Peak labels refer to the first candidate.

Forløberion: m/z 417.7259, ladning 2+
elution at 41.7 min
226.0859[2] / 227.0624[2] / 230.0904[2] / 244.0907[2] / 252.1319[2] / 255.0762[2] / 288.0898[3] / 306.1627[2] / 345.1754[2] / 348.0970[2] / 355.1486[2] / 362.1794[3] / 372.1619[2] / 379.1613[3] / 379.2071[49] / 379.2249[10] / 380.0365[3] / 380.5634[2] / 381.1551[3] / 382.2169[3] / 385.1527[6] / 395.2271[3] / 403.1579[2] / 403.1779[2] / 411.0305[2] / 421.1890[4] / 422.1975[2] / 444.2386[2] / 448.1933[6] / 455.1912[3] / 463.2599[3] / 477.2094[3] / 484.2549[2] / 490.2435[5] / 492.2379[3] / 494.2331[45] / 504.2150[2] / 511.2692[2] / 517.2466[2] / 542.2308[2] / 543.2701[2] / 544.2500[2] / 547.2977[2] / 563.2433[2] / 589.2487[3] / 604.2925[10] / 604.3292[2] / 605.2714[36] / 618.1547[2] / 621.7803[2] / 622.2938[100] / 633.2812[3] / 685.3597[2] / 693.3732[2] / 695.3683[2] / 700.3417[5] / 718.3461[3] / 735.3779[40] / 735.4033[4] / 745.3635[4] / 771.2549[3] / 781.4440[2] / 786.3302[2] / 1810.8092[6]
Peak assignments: 244.09 = internal QD, 362.18 = y3-NH3, 379.21 = y3, 477.21 = y4-NH3, 494.23 = y4, 604.29 = y5-H2O, 605.27 = y5-NH3, 622.29 = y5, 718.35 = y6-NH3, 735.38 = y6
Possible peptides: {"VLQDGFR": "near certain"}
Chemical formula: C37H59N11O11 | Share of listed intensity explained: 67% | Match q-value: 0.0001 | Protein match: Probable diacylglycerol pyrophosphate phosphatase 1 (dpp1, Q9UUA6) | Precursor neutral mass: 833.437 Da | Residues whose order the peaks leave open: G5-R7

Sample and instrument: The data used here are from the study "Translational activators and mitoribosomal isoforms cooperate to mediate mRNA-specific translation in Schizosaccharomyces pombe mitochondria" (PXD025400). The origin of the sample is Schizosaccharomyces pombe 927. Recorded for this sample: material: mitochondria; extract: anti-cMyc immunoprecipitate. Digestion of the proteins employed trypsin. Instrument: timsTOF Pro.